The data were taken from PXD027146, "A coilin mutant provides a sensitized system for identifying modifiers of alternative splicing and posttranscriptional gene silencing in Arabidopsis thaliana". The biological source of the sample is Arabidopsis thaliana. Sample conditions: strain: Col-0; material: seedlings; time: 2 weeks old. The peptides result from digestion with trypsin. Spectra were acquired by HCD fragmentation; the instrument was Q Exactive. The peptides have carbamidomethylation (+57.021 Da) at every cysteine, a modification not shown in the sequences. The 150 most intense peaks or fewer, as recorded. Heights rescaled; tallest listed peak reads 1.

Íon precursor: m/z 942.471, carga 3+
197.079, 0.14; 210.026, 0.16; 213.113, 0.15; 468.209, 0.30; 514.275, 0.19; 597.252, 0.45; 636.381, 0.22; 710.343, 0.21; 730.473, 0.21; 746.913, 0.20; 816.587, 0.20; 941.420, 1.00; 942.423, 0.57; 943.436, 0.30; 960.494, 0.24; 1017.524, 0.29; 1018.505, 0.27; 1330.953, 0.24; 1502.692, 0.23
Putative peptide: Q(-nh3)LGADEIVQVTTNLEDVGSEVEQIQK
Confidence: 20%
Could also be: QLGADEIVQVTTN(-nh3)LEDVGSEVEQIQK 10%
The fragments leave the site open.
Measured neutral mass: 2824.391 Da
Peak identities (first sequence): 468.209 b5+, 597.252 b6+, 710.343 b7+, 960.494 y8+, 1017.524 y9+